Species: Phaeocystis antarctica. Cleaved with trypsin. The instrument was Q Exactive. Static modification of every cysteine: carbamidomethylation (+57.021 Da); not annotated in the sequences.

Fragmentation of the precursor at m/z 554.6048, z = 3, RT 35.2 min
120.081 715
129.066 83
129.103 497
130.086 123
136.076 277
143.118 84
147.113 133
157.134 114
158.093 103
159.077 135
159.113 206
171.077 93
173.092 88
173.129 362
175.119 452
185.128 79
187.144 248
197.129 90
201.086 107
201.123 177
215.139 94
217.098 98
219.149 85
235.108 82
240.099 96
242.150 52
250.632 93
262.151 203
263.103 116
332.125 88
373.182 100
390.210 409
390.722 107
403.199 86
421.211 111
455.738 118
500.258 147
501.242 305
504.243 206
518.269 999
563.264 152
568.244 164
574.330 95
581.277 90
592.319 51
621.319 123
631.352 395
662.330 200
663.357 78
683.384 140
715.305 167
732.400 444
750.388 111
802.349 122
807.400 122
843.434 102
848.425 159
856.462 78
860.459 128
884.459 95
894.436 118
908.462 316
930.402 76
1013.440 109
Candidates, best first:
1. KYEM(+15.99)FSQTLQQSR: 99%
Formula: C71H112N20O24S | Bonds covered: 9 of 12 | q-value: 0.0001
Fragment ions:
immonium F 120.08
immonium Y 136.08
y1-17 158.09
y1 175.12
internal TL-28 187.14
internal TL-18 197.13
internal TL 215.14
internal FS-18 217.10
internal FS 235.11
internal LQ 242.15
y4-18(2+) 250.63
y2 262.15
y3-17 373.18
y3 390.21
b3-18 403.20
b3 421.21
y4-18 500.26
y4-17 501.24
b4-64 504.24
y4 518.27
b4 568.24
y5 631.35
y6 732.40
b6 802.35
y7-17 843.43
y7 860.46
b7 930.40
b8-18 1013.44